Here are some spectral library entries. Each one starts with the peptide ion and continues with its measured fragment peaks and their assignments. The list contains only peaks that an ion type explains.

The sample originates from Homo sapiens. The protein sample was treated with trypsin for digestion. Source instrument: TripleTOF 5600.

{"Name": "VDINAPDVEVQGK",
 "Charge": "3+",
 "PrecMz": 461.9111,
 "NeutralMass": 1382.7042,
 "ms2": [[187.105, 24, "a2"], [204.131, 21, "y2"], [215.102, 13, "b2"], [285.157, 9, "int VQG"], [314.184, 18, "y3-H2O"], [315.165, 20, "y3-NH3"], [328.193, 12, "b3"], [330.192, 16, "y6++"], [332.196, 22, "y3"], [343.163, 20, "int DIN"], [414.199, 31, "int DINA"], [414.227, 17, "y4-NH3"], [427.218, 16, "y8-H2O++"], [431.268, 66, "y4"], [436.230, 39, "y8++"], [442.237, 15, "b4"], [485.272, 17, "a5"], [496.244, 10, "b5-NH3"], [513.275, 63, "b5"], [542.283, 9, "y5-H2O"], [543.291, 10, "y5-NH3"], [560.310, 100, "y5"], [659.386, 43, "y6"], [708.321, 10, "b7-NH3"], [725.338, 17, "b7"], [774.394, 23, "y7"], [824.432, 13, "b8"], [871.439, 34, "y8"]]}
Confidence: secure, 99%

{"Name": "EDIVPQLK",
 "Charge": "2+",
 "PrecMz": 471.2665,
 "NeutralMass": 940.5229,
 "ms2": [[245.074, 17, "b2"], [260.193, 12, "y2"], [340.145, 8, "b3-H2O"], [358.159, 8, "b3"], [371.235, 7, "y3-NH3"], [388.261, 6, "y3"], [485.315, 100, "y4"], [584.383, 30, "y5"], [697.472, 20, "y6"]]}
Confidence: probable, 90%

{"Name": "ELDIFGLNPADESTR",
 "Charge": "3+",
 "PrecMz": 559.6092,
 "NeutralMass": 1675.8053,
 "ms2": [[86.095, 44, "imm. L/I"], [120.078, 26, "imm. F"], [175.116, 16, "y1"], [225.122, 18, "b2-H2O"], [340.147, 35, "b3-H2O"], [363.200, 26, "y3"], [388.188, 100, "y7++"], [443.247, 11, "a4"], [453.238, 16, "b4-H2O"], [471.253, 19, "b4"], [492.235, 39, "y4"], [521.747, 14, "y10-NH3++"], [600.307, 39, "b5-H2O"], [607.259, 82, "y5"], [618.309, 25, "b5"], [657.334, 21, "b6-H2O"], [675.341, 30, "b6"], [678.311, 63, "y6"], [757.340, 14, "y7-H2O"], [775.350, 56, "y7"], [889.392, 30, "y8"], [902.469, 11, "b8"]]}
Confidence: secure, 99%

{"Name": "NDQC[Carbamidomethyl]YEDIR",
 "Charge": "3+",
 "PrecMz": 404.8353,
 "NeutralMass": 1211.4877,
 "ms2": [[101.071, 8, "imm. Q"], [102.055, 7, "imm. E"], [136.076, 59, "imm. Y"], [175.122, 10, "y1"], [230.076, 7, "b2"], [244.091, 6, "int DQ"], [288.201, 100, "y2"], [289.099, 9, "int QC[Carbamidomethyl]"], [340.124, 8, "b3-H2O"], [358.129, 19, "b3"], [403.232, 83, "y3"], [514.259, 27, "y4-H2O"], [515.255, 19, "y4-NH3"], [518.174, 39, "b4"], [532.276, 42, "y4"], [838.349, 3, "y6-NH3"], [855.368, 4, "y6"]]}
Confidence: secure, 99%

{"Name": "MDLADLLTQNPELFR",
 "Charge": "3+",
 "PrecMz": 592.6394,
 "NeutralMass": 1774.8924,
 "ms2": [[84.044, 10, "imm. E-H2O"], [86.094, 24, "imm. L/I"], [104.050, 11, "imm. M"], [120.083, 9, "imm. F"], [175.118, 18, "y1"], [201.124, 11, "int DL-CO"], [229.119, 31, "int DL"], [230.112, 18, "int TQ"], [247.075, 27, "b2"], [322.190, 17, "y2"], [331.188, 31, "y5++"], [360.152, 13, "b3"], [413.239, 9, "int LADL"], [415.182, 9, "int DLAD"], [435.263, 13, "y3"], [528.212, 13, "b5-H2O"], [546.304, 14, "y4-H2O"], [564.313, 18, "y4"], [644.335, 13, "y5-NH3"], [659.301, 28, "b6"], [661.360, 66, "y5"], [664.851, 9, "y11-NH3++"], [775.421, 100, "y6"], [886.436, 19, "y7-NH3"], [903.474, 40, "y7"], [987.490, 15, "y8-NH3"], [1004.496, 18, "y8"]]}
Confidence: secure, 99%

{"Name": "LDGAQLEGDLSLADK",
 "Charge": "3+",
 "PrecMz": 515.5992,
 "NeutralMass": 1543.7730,
 "ms2": [[84.045, 27, "imm. E-H2O"], [86.094, 41, "imm. L/I"], [102.056, 21, "imm. E"], [129.101, 13, "y1-H2O"], [147.111, 16, "y1"], [201.121, 16, "a2"], [229.119, 19, "b2"], [244.093, 19, "int DGA"], [257.125, 14, "int GAQ"], [262.138, 13, "y2"], [286.142, 31, "b3"], [446.258, 17, "y4"], [468.204, 17, "b5-NH3"], [485.245, 38, "b5"], [521.766, 24, "y10-H2O++"], [533.292, 49, "y5"], [598.315, 30, "b6"], [646.377, 43, "y6"], [761.405, 25, "y7"], [818.440, 100, "y8"], [899.403, 33, "b9"], [929.468, 24, "y9-H2O"], [947.453, 17, "y9"], [1060.567, 14, "y10"]]}
Confidence: secure, 99%